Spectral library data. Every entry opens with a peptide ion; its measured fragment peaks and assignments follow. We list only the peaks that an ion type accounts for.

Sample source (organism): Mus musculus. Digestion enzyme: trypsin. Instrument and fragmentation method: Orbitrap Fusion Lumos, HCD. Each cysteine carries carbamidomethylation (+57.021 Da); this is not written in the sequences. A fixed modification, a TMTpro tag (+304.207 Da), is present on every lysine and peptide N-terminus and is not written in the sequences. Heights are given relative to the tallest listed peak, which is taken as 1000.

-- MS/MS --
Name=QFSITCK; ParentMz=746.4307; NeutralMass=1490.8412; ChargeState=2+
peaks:
	305.21, 589 whole tag
	405.28, 170 a1+
	433.27, 1000 b1+
	451.32, 838 y1+
	552.35, 156 a2+
	580.34, 354 b2+
	611.35, 504 y2+
	667.37, 744 b3+
	712.40, 997 y3+
	752.47, 153 a4+
	762.45, 218 b4-H2O+
	780.46, 460 b4+
	825.48, 273 y4+
	881.51, 290 b5+
	912.52, 375 y5+
	1041.54, 127 b6+
	1059.58, 672 y6+
Confidence: high

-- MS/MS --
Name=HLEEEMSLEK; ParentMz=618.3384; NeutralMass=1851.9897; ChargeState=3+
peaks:
	221.64, 109 b1++
	259.09, 88 int EE
	278.18, 120 b2++
	305.21, 182 whole tag
	342.70, 503 b3++
	407.23, 718 b4++
	414.28, 102 a1+
	442.27, 689 b1+
	451.32, 957 y1+
	462.74, 113 b5-H2O++
	471.75, 1000 b5++
	537.27, 112 b6++
	555.36, 254 b2+
	562.35, 142 y2-H2O+
	571.78, 243 b7-H2O++
	580.36, 752 y2+
	684.40, 205 b3+
	693.45, 226 y3+
	780.48, 303 y4+
	813.44, 110 b4+
	911.52, 98 y5+
	942.49, 171 b5+
Confidence: high